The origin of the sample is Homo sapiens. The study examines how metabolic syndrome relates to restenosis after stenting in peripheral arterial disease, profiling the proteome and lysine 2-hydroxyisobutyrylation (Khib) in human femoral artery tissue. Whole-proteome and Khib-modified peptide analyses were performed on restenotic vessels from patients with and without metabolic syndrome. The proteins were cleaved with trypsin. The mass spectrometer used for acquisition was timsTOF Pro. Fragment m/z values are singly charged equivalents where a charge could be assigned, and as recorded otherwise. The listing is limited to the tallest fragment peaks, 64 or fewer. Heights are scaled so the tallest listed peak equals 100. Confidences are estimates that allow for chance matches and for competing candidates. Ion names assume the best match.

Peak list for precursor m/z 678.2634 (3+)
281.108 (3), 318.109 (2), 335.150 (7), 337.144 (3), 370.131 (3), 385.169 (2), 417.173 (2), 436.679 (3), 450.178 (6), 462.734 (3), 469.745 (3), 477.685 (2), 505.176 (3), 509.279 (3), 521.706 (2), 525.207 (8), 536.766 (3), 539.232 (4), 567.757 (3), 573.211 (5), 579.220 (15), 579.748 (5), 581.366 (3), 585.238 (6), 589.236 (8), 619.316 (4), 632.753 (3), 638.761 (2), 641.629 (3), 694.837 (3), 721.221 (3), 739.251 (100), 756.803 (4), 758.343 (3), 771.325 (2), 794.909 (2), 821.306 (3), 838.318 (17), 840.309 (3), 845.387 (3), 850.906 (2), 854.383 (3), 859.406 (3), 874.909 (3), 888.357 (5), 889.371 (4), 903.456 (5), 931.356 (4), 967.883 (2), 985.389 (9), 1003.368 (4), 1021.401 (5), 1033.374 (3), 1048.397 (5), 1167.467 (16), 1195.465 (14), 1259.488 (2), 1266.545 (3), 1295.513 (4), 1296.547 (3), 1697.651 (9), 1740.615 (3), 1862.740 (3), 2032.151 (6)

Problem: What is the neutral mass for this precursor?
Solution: From (m/z − 1.00728) × 3 we get 2031.768 Da.

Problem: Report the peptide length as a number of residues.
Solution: Residues: 15.

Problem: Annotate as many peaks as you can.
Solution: 281.108 = y4-H2O++ | 318.109 = b3-NH3 | 335.150 = y2 | 370.131 = y5++ | 450.178 = y3 | 573.211 = y8++ | 579.220 = y4 | 589.236 = b9-H2O++ | 638.761 = b10-H2O++ | 739.251 = y5 | 838.318 = y6 | 888.357 = b7 | 931.356 = y13++ | 985.389 = y7 | 1048.397 = b8 | 1167.467 = a9 | 1195.465 = b9

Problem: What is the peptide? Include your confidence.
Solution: GNYWHETC[+57.0215]FVC[+57.0215]EN[+0.9840]C[+57.0215]R
ID confidence: 99%

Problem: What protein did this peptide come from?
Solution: Four and a half LIM domains protein 5 (FHL5, Q5TD97), residues 120 to 134.

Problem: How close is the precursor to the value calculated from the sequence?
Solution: Using the theoretical m/z of 678.2627, one obtains an error of +1.1 ppm.

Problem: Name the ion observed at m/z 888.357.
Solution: The peak at m/z 888.357 is b7: the first 7 residues (GNYWHET), charge 1+.